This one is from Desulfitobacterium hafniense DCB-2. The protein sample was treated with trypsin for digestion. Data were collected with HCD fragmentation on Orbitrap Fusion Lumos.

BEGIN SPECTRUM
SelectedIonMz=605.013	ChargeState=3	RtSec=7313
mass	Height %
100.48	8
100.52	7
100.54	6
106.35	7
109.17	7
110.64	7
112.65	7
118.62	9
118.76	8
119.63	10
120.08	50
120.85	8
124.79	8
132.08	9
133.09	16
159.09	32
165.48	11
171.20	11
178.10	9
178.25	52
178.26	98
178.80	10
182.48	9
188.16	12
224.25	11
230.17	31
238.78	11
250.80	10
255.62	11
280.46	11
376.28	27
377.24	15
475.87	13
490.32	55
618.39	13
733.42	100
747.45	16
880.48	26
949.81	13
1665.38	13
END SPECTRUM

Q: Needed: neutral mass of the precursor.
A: Neutral mass: 1812.017 Da; formula: (m/z − 1.00728) × 3.

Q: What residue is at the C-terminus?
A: K, that is, lysine.

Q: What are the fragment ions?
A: 120.08 [immonium F] | 159.09 [immonium W] | 230.17 [cleaved tag] | 376.28 [y1] | 377.24 [b1] | 490.32 [b2] | 618.39 [b3] | 733.42 [b4] | 747.45 [y4] | 880.48 [b5]

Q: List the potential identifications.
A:
1) (tmt)-FLQDFVSAWNK(tmt) (0.99)

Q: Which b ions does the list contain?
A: b1, b2, b3, b4 and b5.

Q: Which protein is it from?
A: Catalase-peroxidase (katG, Q24YU1), residues 710 to 720.